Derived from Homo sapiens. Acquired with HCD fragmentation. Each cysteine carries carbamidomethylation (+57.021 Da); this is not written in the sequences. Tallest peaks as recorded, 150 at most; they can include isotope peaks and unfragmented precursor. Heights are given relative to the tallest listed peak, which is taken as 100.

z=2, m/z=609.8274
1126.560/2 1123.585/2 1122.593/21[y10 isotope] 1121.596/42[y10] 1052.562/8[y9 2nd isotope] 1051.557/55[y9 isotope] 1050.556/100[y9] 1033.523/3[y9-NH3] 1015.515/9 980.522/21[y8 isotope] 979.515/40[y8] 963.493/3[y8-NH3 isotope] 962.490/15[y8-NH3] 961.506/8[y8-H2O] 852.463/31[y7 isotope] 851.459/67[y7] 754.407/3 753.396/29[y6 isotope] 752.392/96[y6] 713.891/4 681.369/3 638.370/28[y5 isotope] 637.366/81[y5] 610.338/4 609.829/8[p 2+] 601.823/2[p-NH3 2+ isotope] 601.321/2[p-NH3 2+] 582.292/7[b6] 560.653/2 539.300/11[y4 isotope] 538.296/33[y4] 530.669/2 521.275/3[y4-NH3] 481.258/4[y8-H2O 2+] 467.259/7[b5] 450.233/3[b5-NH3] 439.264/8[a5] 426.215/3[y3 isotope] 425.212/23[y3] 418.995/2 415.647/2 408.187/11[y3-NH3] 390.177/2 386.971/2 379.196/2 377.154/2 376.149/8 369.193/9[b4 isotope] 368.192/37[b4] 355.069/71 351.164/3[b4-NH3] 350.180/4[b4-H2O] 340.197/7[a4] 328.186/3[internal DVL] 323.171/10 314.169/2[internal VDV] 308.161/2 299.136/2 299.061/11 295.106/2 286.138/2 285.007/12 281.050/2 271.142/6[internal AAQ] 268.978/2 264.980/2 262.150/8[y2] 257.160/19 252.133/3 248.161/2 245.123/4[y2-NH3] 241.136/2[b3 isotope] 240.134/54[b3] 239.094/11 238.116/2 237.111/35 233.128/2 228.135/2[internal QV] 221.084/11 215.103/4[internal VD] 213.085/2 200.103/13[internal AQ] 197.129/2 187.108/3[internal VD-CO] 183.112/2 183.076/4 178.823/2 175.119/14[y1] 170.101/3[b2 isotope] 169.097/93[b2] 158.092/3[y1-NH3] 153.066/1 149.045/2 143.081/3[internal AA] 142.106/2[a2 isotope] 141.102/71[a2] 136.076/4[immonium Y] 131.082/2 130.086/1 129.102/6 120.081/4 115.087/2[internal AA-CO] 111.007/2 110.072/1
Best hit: PAAQVDVLYSR
Conf.: confident
PTMs: none; Chemical formula: C54H87N15O17; Error: -0.2 ppm; Observed mass: 1217.640 Da